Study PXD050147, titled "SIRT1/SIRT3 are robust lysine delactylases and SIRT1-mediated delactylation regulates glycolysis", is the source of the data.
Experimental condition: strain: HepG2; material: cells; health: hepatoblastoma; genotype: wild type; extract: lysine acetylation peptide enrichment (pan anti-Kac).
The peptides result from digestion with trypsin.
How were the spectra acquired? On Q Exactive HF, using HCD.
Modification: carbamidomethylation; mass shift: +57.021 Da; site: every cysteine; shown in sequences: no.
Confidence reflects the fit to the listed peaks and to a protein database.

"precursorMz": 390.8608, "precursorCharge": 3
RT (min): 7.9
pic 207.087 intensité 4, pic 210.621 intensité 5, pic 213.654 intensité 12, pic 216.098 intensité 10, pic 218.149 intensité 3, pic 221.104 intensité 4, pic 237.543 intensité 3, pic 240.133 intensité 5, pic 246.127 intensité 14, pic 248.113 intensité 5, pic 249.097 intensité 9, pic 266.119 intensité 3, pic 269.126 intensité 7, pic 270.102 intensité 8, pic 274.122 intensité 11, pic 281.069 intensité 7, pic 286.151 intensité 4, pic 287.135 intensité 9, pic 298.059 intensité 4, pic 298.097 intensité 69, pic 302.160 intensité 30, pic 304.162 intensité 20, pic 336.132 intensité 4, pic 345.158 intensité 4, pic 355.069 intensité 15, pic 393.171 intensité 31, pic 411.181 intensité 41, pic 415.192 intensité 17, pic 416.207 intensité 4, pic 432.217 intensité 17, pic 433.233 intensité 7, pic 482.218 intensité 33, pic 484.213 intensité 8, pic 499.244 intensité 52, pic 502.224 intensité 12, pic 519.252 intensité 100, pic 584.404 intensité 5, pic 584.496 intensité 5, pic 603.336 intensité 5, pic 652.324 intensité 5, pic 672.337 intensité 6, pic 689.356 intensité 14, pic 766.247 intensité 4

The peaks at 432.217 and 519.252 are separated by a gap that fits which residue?
Subtraction gives 87.035, which matches the residue mass of serine (S) (87.032).

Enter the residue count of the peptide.
The peptide has 9 residues.

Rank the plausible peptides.
HCIAK[+42.0106]SQER
Certainty: 0.99

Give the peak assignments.
216.098 (internal-SQ) | 246.127 (internal-CI-CO) | 270.102 (a2) | 274.122 (internal-CI) | 286.151 (y2-H2O) | 287.135 (y2-NH3) | 298.097 (b2) | 304.162 (y2) | 345.158 (internal-CIA) | 393.171 (b3-H2O) | 411.181 (b3) | 415.192 (y3-NH3) | 432.217 (y3) | 482.218 (b4) | 502.224 (y4-NH3) | 519.252 (y4) | 652.324 (b5) | 672.337 (y5-NH3) | 689.356 (y5)

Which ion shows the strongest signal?
For m/z 519.252, the assignment is y4: the last 4 residues (SQER), charge 1+.

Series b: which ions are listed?
b2, b3, b4 and b5.

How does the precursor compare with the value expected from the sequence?
m/z calculated: 390.8610. Resulting error: -0.5 ppm.